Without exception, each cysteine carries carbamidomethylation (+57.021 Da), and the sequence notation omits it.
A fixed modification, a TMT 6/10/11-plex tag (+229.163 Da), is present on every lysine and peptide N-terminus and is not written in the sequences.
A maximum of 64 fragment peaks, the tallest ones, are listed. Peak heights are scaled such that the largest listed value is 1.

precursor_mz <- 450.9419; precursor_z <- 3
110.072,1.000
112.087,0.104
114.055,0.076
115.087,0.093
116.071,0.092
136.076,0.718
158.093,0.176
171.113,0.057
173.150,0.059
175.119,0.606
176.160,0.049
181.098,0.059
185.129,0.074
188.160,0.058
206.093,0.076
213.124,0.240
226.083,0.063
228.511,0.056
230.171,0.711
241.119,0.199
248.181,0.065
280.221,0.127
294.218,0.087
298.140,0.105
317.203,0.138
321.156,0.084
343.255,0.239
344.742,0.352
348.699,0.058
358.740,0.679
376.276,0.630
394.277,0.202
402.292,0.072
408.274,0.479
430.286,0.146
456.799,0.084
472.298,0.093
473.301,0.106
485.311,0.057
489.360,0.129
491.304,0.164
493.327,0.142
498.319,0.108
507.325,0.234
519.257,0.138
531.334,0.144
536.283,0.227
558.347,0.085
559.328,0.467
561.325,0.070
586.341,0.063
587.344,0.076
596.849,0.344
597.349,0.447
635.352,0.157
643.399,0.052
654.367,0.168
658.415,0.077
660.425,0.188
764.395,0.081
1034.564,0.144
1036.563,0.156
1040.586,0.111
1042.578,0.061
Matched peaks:
y1+	175.119
y4+	536.283
y5+	635.352
y6+	764.395
b1++	294.218
b2++	358.740
b3++	408.274
b4++	456.799
b5++	507.325
y1-NH3+	158.093
y2-NH3+	321.156
y4-NH3+	519.257
b5-H2O++	498.319
R-NH3 immonium	112.087
Y immonium	136.076
tag ion	230.171
Suggested sequence: KEVPTYR - 0.99
Modified residues: only the fixed ones | Theoretical neutral mass: 1349.8073 Da | Matched intensity: 38% | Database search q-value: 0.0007 | Neutral mass: 1349.804 Da | Order not fixed by the main ion series: none

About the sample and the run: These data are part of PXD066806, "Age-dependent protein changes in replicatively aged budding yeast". The sample originates from Saccharomyces cerevisiae. The study asks which nuclear proteins change in abundance in the earliest stages of replicative aging in budding yeast. Nuclei from young daughter cells (about 0-2 generations) and moderately aged mother cells (about 6-7 generations) from mini-chemostat aging devices were compared by TMT proteomics, with 5 biological replicates per group multiplexed together. Recorded for this sample: strain: BY4743 (diploid); material: isolated nuclei. Proteins were digested with trypsin. Acquisition was done on Q Exactive.